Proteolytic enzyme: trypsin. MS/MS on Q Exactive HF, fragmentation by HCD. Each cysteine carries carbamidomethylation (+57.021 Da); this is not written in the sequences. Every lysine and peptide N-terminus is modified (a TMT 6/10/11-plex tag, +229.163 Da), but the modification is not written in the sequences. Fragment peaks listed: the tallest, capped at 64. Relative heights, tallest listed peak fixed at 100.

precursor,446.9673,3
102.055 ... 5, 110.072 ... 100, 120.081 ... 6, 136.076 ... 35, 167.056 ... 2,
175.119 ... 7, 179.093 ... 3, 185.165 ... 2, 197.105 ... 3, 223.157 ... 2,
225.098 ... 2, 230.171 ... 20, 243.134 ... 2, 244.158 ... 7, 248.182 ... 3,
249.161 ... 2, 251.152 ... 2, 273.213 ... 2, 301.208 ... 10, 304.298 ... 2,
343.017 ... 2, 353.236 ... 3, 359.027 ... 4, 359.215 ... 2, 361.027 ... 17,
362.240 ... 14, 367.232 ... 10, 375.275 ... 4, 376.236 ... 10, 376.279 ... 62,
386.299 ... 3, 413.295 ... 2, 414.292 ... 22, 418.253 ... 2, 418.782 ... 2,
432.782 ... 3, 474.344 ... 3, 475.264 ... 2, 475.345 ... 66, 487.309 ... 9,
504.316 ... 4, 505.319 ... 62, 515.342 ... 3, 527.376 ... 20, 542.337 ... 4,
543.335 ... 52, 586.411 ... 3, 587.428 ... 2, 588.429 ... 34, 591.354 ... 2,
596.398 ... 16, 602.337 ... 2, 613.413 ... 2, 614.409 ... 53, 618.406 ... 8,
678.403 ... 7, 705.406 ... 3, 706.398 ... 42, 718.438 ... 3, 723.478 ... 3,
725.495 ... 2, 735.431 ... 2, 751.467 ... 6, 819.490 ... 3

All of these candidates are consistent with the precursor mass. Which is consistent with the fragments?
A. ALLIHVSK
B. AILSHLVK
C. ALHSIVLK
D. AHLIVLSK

AILSHLVK, listed as B.

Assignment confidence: 0.99
Marked peaks:
110.072	H immonium
475.345	y2
376.279	y1
614.409	b4
588.429	y3
414.292	b2
230.171	whole tag
527.376	b3
596.398	b4-18
376.236	b5^2
367.232	b5-18^2
301.208	b1
751.467	b5
586.411	a4
197.105	int. SH-28
432.782	b6^2
386.299	a2
723.478	a5
251.152	int. HL
223.157	int. HL-28
273.213	a1
225.098	int. SH
725.495	y4